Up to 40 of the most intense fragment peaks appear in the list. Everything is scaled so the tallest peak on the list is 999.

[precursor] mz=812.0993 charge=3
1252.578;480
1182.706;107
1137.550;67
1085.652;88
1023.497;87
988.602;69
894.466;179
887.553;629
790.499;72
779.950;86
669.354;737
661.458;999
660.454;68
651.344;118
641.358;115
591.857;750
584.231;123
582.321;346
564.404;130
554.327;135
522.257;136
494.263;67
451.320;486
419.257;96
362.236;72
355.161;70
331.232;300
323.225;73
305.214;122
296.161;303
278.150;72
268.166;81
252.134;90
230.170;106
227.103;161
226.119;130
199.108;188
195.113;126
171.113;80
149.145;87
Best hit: [TMTpro]-GGYSPQEGGDPPTPEPLK[TMTpro]
Confidence: high
Chemical formula: C96[13C]14H170N22[15N]4O35
Precursor mass error: +3.6 ppm
Share of listed intensity explained: 91%
Bonds covered: 14 of 17
Protein: Caveolae-associated protein 4 (Cavin4, A2AMM0)
Residues: 322-339
Measured neutral mass: 2433.276 Da
Stretches of unproven order: P5-Q6, E7-G9
Marked peaks: int(PT-CO) at 171.113, int(PP) at 195.113, int(PT) at 199.108, int(PQ) at 226.119, int(PE) at 227.103, int(PPT-H2O) at 278.150, int(PPT) at 296.161, tag ion at 305.214, y3^2 at 331.232, int(PQE) at 355.161, b1 at 362.236, b2 at 419.257, y1 at 451.320, int(PPTPE) at 522.257, a3 at 554.327, y2 at 564.404, b3 at 582.321, int(PQEGGD) at 584.231, y8^2 at 591.857, a4 at 641.358, b4-H2O at 651.344, y3 at 661.458, b4 at 669.354, y4 at 790.499, y5 at 887.553, b6 at 894.466, y6 at 988.602, y7 at 1085.652, b9 at 1137.550, y8 at 1182.706, b10 at 1252.578

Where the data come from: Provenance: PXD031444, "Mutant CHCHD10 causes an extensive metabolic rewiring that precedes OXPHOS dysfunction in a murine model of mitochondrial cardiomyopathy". The sample was obtained from Mus musculus. Digest: trypsin. Precursors were fragmented using HCD; instrument: Orbitrap Fusion Lumos.